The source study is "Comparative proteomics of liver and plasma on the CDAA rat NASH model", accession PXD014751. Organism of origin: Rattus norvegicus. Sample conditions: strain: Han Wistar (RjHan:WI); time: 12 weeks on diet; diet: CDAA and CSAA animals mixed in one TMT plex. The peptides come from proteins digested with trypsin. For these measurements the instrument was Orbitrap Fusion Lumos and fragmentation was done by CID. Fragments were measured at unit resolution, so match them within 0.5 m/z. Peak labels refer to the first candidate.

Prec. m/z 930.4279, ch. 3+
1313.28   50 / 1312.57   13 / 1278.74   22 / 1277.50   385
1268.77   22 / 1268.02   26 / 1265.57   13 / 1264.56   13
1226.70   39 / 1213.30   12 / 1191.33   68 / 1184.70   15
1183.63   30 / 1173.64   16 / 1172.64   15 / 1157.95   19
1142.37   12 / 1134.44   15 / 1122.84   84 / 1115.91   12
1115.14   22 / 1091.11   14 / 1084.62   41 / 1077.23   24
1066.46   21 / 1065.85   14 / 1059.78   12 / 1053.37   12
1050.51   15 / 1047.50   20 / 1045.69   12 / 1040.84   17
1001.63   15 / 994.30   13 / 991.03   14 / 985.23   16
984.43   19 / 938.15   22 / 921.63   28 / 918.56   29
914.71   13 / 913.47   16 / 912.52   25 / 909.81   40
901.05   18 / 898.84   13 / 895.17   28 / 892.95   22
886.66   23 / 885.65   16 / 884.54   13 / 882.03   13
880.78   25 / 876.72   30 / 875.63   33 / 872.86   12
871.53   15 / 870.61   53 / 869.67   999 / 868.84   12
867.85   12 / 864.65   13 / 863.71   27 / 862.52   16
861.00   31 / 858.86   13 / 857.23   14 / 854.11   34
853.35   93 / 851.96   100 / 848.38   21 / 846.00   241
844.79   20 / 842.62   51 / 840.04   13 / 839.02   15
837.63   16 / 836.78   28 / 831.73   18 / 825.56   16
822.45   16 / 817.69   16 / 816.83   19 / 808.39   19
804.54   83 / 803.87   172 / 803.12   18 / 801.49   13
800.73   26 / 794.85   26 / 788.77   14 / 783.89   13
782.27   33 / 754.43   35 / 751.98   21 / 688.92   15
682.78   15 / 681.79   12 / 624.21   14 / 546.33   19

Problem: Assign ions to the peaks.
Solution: y(9) (1084.62), y(10) (1183.63), b(12)²⁺ (803.87), b(13)²⁺ (853.35), b(17)²⁺ (1122.84), b(19)²⁺ (1226.70), b(20)²⁺ (1277.50), y(10) iso1 (1184.70)

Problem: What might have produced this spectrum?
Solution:
1. (+229.16)-EMQENDASMQNVVFDYLHATAF	very high

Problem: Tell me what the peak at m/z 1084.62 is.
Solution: The peak at m/z 1084.62 is the ion y(9), which here means the last 9 residues (FDYLHATAF), charge 1+.